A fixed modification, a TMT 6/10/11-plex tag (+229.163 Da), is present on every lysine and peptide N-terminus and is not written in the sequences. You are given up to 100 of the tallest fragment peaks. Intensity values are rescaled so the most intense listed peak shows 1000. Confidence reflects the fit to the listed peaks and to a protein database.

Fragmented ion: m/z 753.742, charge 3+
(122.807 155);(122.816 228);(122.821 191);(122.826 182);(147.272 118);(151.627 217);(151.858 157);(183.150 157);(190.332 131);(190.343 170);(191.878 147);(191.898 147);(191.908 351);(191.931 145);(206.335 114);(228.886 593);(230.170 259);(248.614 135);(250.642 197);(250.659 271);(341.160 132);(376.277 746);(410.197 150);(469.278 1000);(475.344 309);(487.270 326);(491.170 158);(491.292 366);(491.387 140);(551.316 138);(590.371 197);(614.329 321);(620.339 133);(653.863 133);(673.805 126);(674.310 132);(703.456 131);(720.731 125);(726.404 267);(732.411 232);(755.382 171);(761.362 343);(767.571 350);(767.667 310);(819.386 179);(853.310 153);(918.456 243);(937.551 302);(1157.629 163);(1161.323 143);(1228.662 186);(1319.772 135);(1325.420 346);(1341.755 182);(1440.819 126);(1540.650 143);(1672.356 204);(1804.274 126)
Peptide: EAM[+15.9949]ANGVLAGYPLIDVK + an aluminium ion in place of three protons (+23.958 Da) (site open)
Conf.: good, 90%
Species: Lacticaseibacillus rhamnosus
Fragment matches: 230.170 -> tag ion | 376.277 -> y1 | 469.278 -> y6^2+ | 475.344 -> y2 | 614.329 -> y3 | 732.411 -> prec-64^3+ | 819.386 -> b6 | 918.456 -> b7 | 937.551 -> y6 | 1157.629 -> y8 | 1228.662 -> y9 | 1341.755 -> y10 | 1440.819 -> y11

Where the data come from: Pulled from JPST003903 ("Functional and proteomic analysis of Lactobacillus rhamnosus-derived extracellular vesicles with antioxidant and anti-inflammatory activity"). Source species: Lacticaseibacillus rhamnosus. Recorded for this sample: strain: BS-Pro-8 (KCTC 15876BP); material: bacterial vesicles (extracellular vesicles and cell-derived vesicles, pooled); method: TMT 6-plex, nano-LC C18, Orbitrap Exploris 480; tmt channels: extracellular vesicles and cell-derived vesicles. Digestion enzyme: trypsin. These are HCD spectra.